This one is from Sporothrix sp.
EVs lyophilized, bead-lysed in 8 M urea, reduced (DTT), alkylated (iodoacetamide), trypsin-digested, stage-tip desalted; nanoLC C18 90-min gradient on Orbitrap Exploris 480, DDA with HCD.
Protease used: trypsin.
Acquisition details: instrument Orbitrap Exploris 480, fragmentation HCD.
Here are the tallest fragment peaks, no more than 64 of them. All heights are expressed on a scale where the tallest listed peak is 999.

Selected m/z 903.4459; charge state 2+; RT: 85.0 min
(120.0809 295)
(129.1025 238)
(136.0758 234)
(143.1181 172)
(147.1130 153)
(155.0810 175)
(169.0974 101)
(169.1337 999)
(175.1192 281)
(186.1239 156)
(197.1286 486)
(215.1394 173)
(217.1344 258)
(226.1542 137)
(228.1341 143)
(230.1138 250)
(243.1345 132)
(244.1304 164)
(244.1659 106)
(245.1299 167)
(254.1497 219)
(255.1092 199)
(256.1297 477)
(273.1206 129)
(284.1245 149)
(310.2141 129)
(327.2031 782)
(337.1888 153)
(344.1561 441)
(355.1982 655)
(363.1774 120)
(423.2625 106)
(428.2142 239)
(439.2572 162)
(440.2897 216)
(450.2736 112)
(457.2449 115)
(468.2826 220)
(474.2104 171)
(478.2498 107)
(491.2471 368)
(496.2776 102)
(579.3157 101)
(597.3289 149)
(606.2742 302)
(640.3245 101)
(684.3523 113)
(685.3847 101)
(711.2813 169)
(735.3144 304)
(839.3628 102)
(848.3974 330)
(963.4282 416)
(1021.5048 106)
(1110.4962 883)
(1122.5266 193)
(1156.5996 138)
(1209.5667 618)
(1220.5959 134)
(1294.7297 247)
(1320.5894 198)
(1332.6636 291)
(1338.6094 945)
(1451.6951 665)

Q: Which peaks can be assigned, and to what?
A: internal-PV-CO at 169.1337 | y11 at 1338.6094 | y9 at 1110.4962 | a4 at 327.2031 | y12 at 1451.6951 | b4 at 355.1982 | y10 at 1209.5667 | internal-PV at 197.1286 | b3 at 256.1297 | y8 at 963.4282 | y4 at 491.2471 | y7 at 848.3974 | y6 at 735.3144 | y5 at 606.2742 | F immonium at 120.0809 | y1-H2O at 129.1025 | b5 at 468.2826 | internal-GPV at 254.1497 | a5 at 440.2897 | y11-H2O at 1320.5894 | internal-GP at 155.0810 | internal-IE-CO at 215.1394 | internal-PVIE at 439.2572 | b4-H2O at 337.1888 | y1 at 147.1130 | b6 at 597.3289 | a3 at 228.1341 | internal-IE at 243.1345 | internal-PVI at 310.2141 | b5-H2O at 450.2736 | b6-H2O at 579.3157

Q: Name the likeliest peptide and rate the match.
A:
- TGPVIEVFDIEDSQEK [99%]

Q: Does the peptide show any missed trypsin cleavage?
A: Missed cleavages: none.

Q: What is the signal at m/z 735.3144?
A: Ion: y6. m/z: 735.3144. Corresponds to the last 6 residues (EDSQEK), charge 1+.